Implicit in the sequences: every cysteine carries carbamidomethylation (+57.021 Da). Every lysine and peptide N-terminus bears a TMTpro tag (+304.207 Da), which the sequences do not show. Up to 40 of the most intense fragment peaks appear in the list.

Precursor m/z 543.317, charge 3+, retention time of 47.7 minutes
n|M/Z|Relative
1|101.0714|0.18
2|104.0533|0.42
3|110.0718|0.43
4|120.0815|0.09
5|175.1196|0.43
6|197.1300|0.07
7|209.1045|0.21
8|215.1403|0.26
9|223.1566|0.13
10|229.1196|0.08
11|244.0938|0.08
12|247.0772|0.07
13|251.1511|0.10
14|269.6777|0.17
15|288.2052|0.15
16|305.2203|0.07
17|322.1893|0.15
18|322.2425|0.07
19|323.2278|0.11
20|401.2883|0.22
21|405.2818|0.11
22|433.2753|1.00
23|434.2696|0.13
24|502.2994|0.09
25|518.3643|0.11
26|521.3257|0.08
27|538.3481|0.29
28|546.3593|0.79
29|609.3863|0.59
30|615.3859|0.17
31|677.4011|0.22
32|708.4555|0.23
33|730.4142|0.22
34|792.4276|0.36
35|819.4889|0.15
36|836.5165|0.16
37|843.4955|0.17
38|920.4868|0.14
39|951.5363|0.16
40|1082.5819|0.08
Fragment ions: y1 +R 175.1196, y2 +L 288.2052, y3 +I 401.2883, y4 +H 538.3481, y4^2 269.6777, y5 +A 609.3863, y6 +V 708.4555, y7 +Q 836.5165, y8 +D 951.5363, y9 +M 1082.5819, b1 +Q 433.2753, b2 +L 546.3593, b3 +M 677.4011, b4 +D 792.4276, b5 +Q 920.4868, y4-NH3 521.3257, y7-NH3 819.4889, a1 405.2818, a2 518.3643, internal AH 209.1045, internal HI-CO 223.1566, internal DQ 244.0938, internal MD 247.0772, internal HI 251.1511, internal AHI 322.1893, imm. Q 101.0714, imm. M 104.0533, imm. H 110.0718
Ranking: {"QLMDQVAHILR": "99%"}
Mods: only the fixed ones
Molecular formula: C65[13C]7H123N19[15N]2O19S
Monoisotopic mass: 1626.9200 Da
Bond coverage: 10 of 10
Observed mass: 1626.929 Da
Order not shown by the fragments: none

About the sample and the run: This sample is of Mus musculus origin. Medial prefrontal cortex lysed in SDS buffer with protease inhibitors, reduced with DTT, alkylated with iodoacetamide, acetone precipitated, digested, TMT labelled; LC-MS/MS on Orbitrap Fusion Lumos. Enzyme: trypsin. Run on Orbitrap Fusion Lumos.